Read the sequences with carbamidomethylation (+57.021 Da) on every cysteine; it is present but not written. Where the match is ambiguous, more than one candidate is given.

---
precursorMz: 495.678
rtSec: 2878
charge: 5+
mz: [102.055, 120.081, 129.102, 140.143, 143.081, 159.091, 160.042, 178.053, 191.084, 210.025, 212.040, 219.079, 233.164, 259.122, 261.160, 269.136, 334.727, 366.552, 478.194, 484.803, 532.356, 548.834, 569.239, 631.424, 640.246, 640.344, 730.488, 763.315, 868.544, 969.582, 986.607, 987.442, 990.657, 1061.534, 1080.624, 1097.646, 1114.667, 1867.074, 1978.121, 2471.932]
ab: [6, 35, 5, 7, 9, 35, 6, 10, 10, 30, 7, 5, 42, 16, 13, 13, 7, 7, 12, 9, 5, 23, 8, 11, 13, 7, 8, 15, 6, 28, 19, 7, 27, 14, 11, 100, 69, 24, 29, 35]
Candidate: FISMEPKVEWIQQQVVKKRT
How sure: fairly confident
Competing matches: nothing close
Modifications: none
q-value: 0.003
Protein match: Proprotein convertase subtilisin/kexin type 5 (PCSK5, Q92824)
Position in protein: 93-112
Precursor neutral mass: 2473.354 Da
Assignments: 1097.646 -> y9-NH3; 1114.667 -> y9; 233.164 -> a2; 120.081 -> imm. F; 159.091 -> imm. W; 1978.121 -> y16-H2O; 969.582 -> y8-NH3; 1867.074 -> y15; 548.834 -> y9-H2O^2; 986.607 -> y8; 1061.534 -> b9; 261.160 -> b2; 631.424 -> y5; 191.084 -> int SM-CO; 484.803 -> y8-H2O^2; 730.488 -> y6; 640.344 -> int PKVEW; 102.055 -> y1-H2O; 532.356 -> y4; 219.079 -> int SM

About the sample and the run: organism=Homo sapiens. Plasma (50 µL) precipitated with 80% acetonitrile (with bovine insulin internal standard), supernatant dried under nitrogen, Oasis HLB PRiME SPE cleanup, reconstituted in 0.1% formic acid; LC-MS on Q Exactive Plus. Sample conditions: material: blood plasma; extract: acetonitrile precipitation and HLB solid-phase extraction (peptides). Digestion: none; peptides measured without protease treatment.